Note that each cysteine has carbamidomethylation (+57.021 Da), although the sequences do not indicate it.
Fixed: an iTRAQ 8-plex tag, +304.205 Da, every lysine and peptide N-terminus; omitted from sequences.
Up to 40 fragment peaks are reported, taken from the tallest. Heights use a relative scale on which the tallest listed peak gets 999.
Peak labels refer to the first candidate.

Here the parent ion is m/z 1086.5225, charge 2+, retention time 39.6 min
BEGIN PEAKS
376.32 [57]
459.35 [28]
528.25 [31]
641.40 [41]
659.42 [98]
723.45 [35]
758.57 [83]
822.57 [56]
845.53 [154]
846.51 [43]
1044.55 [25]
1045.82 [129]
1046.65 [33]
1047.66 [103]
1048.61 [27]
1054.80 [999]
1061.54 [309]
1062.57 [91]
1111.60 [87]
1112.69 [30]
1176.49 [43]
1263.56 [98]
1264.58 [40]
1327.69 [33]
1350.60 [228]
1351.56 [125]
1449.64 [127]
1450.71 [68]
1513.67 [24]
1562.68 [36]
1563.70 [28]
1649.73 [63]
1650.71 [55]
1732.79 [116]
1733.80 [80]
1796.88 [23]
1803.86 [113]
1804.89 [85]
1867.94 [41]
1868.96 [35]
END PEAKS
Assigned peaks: 659.42 (y5), 845.53 (y7 +GE), 1061.54 (y9 +SE), 1176.49 (y10 +D), 1263.56 (y11 +S), 1350.60 (y12 +S), 1449.64 (y13 +V), 1562.68 (y14 +L), 1649.73 (y15 +S), 1796.88 (y16 +M[Oxidation]), 376.32 (b1 +A), 723.45 (b4 +M[Oxidation]SL), 822.57 (b5 +V), 1111.60 (b8 +SSD), 1327.69 (b10 +SE), 1513.67 (b12 +GE), 641.40 (y5-H2O), 1044.55 (y9-NH3), 1867.94 (b15-NH3), 846.51 (y7 13C), 1062.57 (y9 13C), 1112.69 (b8 13C), 1264.58 (y11 13C), 1351.56 (y12 13C), 1450.71 (y13 13C), 1563.70 (y14 13C), 1650.71 (y15 13C), 1868.96 (b15-NH3 13C)
Top hit: AM[Oxidation]SLVSSDSEGEQNELR (prob. 99%)
Modified residues: oxidation on M2
Formula: C80[13C]7H146N25[15N]O36S
Monoisotopic mass: 2171.0319 Da
Mass error: -0.7 ppm
Intensity explained: 53%
Backbone bonds with an ion: 10 of 16
Observed mass: 2171.030 Da
Order taken from the database: S9-E10, G11-E12, Q13-R17

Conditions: The sample under study is from Rattus rattus. Conditions of this sample: material: INS-1E insulinoma cells; strain: INS-1E. The digest was prepared with trypsin. Spectra from LTQ Orbitrap Velos, fragmentation method CID. Fragment m/z values are accurate only to about 0.5.